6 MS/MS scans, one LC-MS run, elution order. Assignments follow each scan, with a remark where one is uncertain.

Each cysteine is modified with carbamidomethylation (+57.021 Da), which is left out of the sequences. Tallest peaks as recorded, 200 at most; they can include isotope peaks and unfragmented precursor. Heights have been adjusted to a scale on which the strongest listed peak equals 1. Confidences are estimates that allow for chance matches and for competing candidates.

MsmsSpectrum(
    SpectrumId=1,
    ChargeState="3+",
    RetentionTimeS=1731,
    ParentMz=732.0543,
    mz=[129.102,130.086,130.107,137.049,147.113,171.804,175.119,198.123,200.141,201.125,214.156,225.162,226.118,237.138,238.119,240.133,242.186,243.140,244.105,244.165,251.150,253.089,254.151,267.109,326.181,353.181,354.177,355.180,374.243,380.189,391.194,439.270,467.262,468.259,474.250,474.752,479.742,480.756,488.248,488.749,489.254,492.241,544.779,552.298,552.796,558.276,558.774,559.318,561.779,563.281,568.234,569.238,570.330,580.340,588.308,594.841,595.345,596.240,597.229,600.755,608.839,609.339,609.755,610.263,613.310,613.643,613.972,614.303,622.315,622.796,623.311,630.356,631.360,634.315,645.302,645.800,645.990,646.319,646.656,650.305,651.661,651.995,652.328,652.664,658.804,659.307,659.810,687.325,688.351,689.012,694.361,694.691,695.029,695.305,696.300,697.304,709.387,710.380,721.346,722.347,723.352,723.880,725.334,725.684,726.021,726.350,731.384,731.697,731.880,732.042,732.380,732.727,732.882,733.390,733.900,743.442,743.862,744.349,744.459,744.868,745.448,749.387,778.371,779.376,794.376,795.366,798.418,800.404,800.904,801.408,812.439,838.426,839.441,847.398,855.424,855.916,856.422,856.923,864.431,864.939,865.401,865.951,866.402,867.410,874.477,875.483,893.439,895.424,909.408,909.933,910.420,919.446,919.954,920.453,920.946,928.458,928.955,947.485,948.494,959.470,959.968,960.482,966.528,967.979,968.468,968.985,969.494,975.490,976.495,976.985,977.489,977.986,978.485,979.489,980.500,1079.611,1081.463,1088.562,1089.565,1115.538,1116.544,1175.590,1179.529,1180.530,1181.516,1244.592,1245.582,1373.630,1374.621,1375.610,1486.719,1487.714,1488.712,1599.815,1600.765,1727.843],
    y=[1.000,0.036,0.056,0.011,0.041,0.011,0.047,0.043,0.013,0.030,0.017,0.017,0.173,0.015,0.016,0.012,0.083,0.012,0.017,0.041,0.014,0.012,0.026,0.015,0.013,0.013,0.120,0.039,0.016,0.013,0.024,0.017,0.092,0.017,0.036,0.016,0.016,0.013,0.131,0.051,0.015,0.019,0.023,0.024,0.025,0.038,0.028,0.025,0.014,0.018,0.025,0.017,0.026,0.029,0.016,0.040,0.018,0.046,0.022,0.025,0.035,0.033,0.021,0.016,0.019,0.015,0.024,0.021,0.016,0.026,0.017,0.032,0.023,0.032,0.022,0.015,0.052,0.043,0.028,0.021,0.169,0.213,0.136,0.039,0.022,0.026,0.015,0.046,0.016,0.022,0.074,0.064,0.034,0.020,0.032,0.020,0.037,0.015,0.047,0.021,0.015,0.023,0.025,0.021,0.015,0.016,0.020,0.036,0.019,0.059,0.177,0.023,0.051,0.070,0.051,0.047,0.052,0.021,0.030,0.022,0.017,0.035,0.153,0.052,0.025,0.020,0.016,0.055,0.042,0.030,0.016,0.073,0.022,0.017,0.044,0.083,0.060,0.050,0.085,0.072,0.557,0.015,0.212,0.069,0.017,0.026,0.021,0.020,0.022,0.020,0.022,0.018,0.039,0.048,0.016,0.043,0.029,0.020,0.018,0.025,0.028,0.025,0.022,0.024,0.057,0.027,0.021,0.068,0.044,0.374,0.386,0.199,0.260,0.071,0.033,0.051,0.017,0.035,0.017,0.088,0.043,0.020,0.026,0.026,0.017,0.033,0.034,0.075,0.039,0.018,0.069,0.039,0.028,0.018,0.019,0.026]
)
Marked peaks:
mz,ion
175.119,y1 +R
391.194,y3 +SE
492.241,y4 +T
563.281,y5 +A
634.315,y6 +A
721.346,y7 +S
778.371,y8 +G
865.401,y9 +S
1115.538,y11 +HI
558.276,y11(2+)
1244.592,y12 +E
622.796,y12(2+)
1373.630,y13 +E
687.325,y13(2+)
1486.719,y14 +I
743.862,y14(2+)
1599.815,y15 +I
800.404,y15(2+)
1727.843,y16 +Q
864.431,y16(2+)
928.458,y17(2+) +Q
976.985,y18(2+) +P
651.661,y18(3+)
694.361,y19(3+) +K
242.186,b2 +IK
1079.611,b9
608.839,b10(2+) +H
847.398,y9-18
855.424,y16-18(2+)
855.916,y16-17(2+)
919.446,y17-18(2+)
919.954,y17-17(2+)
967.979,y18-18(2+)
968.468,y18-17(2+)
225.162,b2-17
198.123,PQ-28 internal
201.125,IS internal
226.118,PQ internal
251.150,HI internal
267.109,EH internal
354.177,PQQ internal
467.262,PQQI internal
709.387,PQQIIE internal
355.180,PQQ internal 13C
558.774,y11(2+) 13C
609.339,b10(2+) 13C
651.995,y18(3+) 13C
652.328,y18(3+) 13C2
652.664,y18(3+) 13C3
694.691,y19(3+) 13C
695.029,y19(3+) 13C2
722.347,y7 13C
723.352,y7 13C2
779.376,y8 13C
800.904,y15(2+) 13C
801.408,y15(2+) 13C2
856.422,y16-17(2+) 13C
856.923,y16-17(2+) 13C2
864.939,y16(2+) 13C
866.402,y9 13C
867.410,y9 13C2
920.453,y17-17(2+) 13C
928.955,y17(2+) 13C
977.489,y18(2+) 13C
977.986,y18(2+) 13C2
978.485,y18(2+) 13C3
1116.544,y11 13C
1374.621,y13 13C
1487.714,y14 13C
1488.712,y14 13C2
Ranking:
#1 IKPQQIIEEHISGSAATSER: 99%
Monoisotopic mass: 2193.1390 Da
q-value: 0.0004
Residues whose order the peaks leave open: S18-E19

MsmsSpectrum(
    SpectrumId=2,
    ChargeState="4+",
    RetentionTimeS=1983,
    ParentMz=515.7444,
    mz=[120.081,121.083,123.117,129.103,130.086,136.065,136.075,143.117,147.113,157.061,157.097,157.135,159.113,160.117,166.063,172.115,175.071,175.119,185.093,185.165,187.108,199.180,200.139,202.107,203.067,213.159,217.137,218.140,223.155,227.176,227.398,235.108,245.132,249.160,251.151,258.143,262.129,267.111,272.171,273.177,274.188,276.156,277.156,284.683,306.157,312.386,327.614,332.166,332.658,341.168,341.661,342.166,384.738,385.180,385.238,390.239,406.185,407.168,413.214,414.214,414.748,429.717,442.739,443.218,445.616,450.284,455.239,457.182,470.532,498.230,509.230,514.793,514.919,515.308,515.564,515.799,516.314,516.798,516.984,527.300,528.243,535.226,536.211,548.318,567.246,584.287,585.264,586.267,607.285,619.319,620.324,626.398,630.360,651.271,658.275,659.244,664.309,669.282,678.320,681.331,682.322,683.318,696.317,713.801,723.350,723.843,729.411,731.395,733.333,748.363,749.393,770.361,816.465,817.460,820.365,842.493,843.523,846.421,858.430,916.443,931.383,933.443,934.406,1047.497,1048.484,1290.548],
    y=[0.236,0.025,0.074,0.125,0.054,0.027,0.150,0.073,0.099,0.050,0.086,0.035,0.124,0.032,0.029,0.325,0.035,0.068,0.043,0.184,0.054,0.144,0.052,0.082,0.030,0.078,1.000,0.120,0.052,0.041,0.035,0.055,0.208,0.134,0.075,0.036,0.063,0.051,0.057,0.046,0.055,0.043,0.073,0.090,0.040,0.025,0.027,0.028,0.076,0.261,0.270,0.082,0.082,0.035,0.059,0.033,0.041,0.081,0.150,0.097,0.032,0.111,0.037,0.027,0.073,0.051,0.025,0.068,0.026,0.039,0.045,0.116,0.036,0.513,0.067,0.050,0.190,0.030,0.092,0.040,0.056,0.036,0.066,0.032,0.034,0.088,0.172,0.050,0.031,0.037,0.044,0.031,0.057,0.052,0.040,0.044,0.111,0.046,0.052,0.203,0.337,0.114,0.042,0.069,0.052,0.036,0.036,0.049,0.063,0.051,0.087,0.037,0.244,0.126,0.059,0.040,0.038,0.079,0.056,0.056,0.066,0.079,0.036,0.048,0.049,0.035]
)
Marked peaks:
mz,ion
147.113,y1 +K
276.156,y2 +E
413.214,y3 +H
528.243,y4 +N[+0.9840]
585.264,y5 +G
682.322,y6 +P
341.661,y6(2+)
385.180,y7(2+) +S
713.801,y13(2+)
245.132,b2 +MI
129.103,y1-18
130.086,y1-17
258.143,y2-18
567.246,y5-18
664.309,y6-18
332.658,y6-18(2+)
217.137,a2
390.239,IIY internal
407.168,PGN[+0.9840]H internal
414.214,YLH internal
455.239,LHGF internal
457.182,HGFD internal
527.300,IYLH internal
536.211,PGN[+0.9840]HE internal
120.081,imm(F)
136.075,imm(Y)
121.083,imm(F) 13C
218.140,a2 13C
342.166,y6(2+) 13C
586.267,y5 13C
Ranking:
#1 MIIYLHGFDSNSPGN[+0.9840]HEK: 98%
Monoisotopic mass: 2058.9469 Da
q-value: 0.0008
Protein's organism: Escherichia coli
Residues whose order the peaks leave open: M1-I2, I3-L5, H6-N11

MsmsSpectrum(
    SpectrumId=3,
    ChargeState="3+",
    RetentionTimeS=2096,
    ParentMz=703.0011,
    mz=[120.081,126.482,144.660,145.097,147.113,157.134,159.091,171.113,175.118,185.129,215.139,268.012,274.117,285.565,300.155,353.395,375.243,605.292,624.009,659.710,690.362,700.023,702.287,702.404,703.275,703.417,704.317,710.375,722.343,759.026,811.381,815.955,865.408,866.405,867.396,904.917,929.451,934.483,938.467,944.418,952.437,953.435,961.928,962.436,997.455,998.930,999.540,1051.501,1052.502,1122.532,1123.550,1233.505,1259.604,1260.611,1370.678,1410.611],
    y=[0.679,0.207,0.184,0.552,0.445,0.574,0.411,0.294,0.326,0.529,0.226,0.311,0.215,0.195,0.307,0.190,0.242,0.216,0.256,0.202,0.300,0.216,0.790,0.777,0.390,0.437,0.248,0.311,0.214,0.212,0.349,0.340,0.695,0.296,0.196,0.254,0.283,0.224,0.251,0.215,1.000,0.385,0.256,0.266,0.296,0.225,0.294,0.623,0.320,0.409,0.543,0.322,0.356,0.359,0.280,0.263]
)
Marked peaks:
mz,ion
175.118,y1 +R
605.292,y5
865.408,y7 +PY
952.437,y8 +S
1051.501,y9 +V
1122.532,y10 +A
1259.604,y11 +H
811.381,y14(2+) +YAQ
961.928,y16(2+) +DW
997.455,y17(2+) +A
185.129,b2 +IA
300.155,b3 +D
157.134,a2
171.113,AV internal
159.091,imm(W)
866.405,y7 13C
953.435,y8 13C
962.436,y16(2+) 13C
1052.502,y9 13C
1260.611,y11 13C
Ranking:
#1 IADWYAQHAVSPYSDEVR: 99%
Monoisotopic mass: 2105.9807 Da
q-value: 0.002
Protein's organism: Escherichia coli
Residues whose order the peaks leave open: Y5-Q7, P12-Y13, S14-V17

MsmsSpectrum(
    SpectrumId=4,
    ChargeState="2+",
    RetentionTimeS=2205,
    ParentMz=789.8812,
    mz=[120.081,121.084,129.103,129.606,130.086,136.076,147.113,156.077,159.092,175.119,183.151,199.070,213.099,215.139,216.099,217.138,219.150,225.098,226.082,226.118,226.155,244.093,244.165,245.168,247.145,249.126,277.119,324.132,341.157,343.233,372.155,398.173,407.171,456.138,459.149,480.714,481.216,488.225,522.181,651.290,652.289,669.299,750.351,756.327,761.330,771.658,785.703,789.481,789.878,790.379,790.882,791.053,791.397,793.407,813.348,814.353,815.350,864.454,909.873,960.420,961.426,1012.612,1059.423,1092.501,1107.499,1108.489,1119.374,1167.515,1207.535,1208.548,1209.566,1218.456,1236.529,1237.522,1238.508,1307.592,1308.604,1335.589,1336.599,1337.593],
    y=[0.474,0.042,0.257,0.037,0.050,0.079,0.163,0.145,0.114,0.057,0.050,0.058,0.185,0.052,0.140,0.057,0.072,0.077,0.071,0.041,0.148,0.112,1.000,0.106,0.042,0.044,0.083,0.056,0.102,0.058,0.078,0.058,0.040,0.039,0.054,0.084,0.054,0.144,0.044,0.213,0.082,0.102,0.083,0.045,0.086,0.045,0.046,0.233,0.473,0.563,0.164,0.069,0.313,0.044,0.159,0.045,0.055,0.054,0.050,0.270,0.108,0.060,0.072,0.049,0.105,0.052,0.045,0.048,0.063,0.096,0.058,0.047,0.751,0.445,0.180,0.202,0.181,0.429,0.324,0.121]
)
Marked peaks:
mz,ion
147.113,y1 +K
244.165,y2 +P
343.233,y3 +V
669.299,b7
756.327,b8 +S
813.348,b9 +G
407.171,b9(2+)
960.420,b10 +F
480.714,b10(2+)
1107.499,b11 +F
1236.529,b12 +E
1335.589,b13 +V
129.103,y1-18
130.086,y1-17
226.155,y2-18
651.290,b7-18
398.173,b9-18(2+)
789.878,precursor(2+)
226.082,GGE-18 internal
244.093,GGE internal
277.119,FE internal
120.081,imm(F)
121.084,imm(F) 13C
245.168,y2 13C
481.216,b10(2+) 13C
652.289,b7-18 13C
790.379,precursor(2+) 13C
790.882,precursor(2+) 13C2
814.353,b9 13C
961.426,b10 13C
1237.522,b12 13C
1336.599,b13 13C
1337.593,b13 13C2
Ranking:
#1 RN[-17.0265]GGEATSGFFEVPK: 65%

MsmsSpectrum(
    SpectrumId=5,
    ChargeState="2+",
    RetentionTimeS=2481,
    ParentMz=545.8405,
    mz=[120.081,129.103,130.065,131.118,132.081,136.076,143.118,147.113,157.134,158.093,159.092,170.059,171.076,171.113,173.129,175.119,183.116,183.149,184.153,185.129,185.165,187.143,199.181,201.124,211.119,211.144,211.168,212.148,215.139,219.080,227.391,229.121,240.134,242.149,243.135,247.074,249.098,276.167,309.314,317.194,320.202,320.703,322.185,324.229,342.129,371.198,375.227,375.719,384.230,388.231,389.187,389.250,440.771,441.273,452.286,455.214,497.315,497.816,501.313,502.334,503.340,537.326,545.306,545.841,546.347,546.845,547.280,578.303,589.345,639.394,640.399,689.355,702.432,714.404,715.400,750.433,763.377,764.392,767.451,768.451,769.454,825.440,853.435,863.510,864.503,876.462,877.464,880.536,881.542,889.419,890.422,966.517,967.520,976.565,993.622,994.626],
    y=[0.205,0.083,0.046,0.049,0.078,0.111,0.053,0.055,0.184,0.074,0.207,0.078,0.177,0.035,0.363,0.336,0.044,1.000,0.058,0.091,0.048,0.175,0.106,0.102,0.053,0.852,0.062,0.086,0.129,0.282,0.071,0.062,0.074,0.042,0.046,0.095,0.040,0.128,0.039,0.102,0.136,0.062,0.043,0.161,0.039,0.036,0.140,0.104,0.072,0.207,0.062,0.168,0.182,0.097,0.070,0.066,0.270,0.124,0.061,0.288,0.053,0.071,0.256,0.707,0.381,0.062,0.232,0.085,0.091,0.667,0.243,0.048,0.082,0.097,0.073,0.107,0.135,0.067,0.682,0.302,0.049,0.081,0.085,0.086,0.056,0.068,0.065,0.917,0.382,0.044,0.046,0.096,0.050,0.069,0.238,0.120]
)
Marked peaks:
mz,ion
175.119,y1 +R
276.167,y2 +T
389.250,y3 +I
502.334,y4 +L
639.394,y5 +H
320.202,y5(2+)
767.451,y6 +Q
384.230,y6(2+)
880.536,y7 +L
440.771,y7(2+)
993.622,y8 +L
497.315,y8(2+)
211.144,b2 +PL
324.229,b3 +L
452.286,b4 +Q
589.345,b5 +H
702.432,b6 +L
158.093,y1-17
750.433,y6-17
375.227,y6-18(2+)
375.719,y6-17(2+)
863.510,y7-17
183.149,a2
537.326,precursor-17(2+)
545.841,precursor(2+)
187.143,IT-28 internal
215.139,IT internal
242.149,LQ internal
184.153,a2 13C
212.148,b2 13C
320.703,y5(2+) 13C
441.273,y7(2+) 13C
497.816,y8(2+) 13C
503.340,y4 13C
546.347,precursor(2+) 13C
546.845,precursor(2+) 13C2
640.399,y5 13C
768.451,y6 13C
769.454,y6 13C2
881.542,y7 13C
994.626,y8 13C
Ranking:
#1 PLLQHLITR: 99%
Monoisotopic mass: 1089.6659 Da
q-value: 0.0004
Protein's organism: Escherichia coli
Residues whose order the peaks leave open: none

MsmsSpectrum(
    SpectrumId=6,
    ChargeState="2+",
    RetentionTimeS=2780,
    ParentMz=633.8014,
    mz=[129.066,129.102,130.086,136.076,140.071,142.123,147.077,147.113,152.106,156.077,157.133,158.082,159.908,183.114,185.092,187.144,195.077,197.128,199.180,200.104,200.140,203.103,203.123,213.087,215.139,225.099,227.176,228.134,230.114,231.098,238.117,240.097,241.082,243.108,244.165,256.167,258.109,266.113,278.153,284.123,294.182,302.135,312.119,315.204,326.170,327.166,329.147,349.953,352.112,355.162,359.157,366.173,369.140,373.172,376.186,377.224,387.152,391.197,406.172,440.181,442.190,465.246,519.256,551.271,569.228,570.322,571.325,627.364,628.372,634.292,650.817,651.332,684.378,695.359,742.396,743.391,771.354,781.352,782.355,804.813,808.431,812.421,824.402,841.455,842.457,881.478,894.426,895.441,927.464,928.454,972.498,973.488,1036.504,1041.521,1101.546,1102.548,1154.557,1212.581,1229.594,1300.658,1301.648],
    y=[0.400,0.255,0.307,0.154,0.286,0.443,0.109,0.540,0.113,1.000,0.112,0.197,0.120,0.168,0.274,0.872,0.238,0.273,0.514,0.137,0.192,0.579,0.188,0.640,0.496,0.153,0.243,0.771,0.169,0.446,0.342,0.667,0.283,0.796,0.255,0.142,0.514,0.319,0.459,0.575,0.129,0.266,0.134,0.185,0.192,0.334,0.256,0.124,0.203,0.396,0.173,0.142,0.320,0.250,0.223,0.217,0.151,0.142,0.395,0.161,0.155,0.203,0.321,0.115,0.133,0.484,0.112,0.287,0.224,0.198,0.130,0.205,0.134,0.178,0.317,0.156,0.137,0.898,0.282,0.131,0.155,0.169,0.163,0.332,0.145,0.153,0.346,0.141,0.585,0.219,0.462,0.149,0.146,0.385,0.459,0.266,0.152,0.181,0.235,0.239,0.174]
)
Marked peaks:
mz,ion
156.077,y1 +H
243.108,y2 +S
406.172,y3 +Y
519.256,y4 +L
781.352,y6 +FD
1036.504,y9 +AAI
231.098,b2 +ET
302.135,b3 +A
373.172,b4 +A
225.099,y2-18
213.087,b2-18
284.123,b3-18
355.162,b4-18
203.103,a2
256.167,AAI internal
376.186,IFD internal
136.076,imm(Y)
782.355,y6 13C
Ranking:
#1 ETAAIFDLYSH: 99%
Monoisotopic mass: 1265.5928 Da
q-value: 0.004
Protein's organism: Escherichia coli
Residues whose order the peaks leave open: E1-T2, F6-D7

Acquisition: The study's record names Escherichia coli and Saccharomyces cerevisiae. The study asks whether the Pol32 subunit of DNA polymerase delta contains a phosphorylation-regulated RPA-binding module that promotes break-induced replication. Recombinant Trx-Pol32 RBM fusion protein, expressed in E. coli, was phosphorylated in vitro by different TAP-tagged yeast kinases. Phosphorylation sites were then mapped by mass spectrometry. Sample details: material: recombinant Trx-Pol32 RBM (aa 248-264) fusion protein expressed in E. coli; treatment: in vitro kinase reaction with TAP-tagged Cdc7. For digestion, trypsin was used. Note that the data were acquired on Orbitrap Exploris 480 with HCD fragmentation.